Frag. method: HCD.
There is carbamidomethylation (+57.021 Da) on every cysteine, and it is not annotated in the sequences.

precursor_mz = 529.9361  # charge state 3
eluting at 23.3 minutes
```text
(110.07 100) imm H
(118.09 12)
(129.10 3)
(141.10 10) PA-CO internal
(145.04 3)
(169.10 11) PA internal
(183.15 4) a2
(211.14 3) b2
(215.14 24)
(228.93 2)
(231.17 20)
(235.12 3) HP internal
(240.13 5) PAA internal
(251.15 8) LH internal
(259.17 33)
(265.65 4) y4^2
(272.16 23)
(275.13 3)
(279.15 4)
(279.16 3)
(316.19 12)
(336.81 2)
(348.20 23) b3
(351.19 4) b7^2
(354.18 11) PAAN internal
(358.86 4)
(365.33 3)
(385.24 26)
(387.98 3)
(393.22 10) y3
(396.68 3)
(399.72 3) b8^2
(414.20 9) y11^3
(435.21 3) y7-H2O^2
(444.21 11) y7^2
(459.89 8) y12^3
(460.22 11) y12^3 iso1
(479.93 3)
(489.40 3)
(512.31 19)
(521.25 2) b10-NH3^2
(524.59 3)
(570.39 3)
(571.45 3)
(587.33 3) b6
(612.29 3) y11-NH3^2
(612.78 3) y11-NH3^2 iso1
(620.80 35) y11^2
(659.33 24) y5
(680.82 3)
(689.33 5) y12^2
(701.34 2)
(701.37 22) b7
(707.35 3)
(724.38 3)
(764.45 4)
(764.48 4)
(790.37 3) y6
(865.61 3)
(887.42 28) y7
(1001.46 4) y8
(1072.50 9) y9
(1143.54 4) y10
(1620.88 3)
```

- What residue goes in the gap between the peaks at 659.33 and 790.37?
  Spacing 131.04 -> methionine (M), residue mass 131.04.

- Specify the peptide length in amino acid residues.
  Its length is 14 residues.

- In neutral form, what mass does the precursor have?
  Using (m/z − 1.00728) × 3, the mass is 1586.786 Da.

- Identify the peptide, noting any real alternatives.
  {"PLHPAANPMEHFAR": 0.99}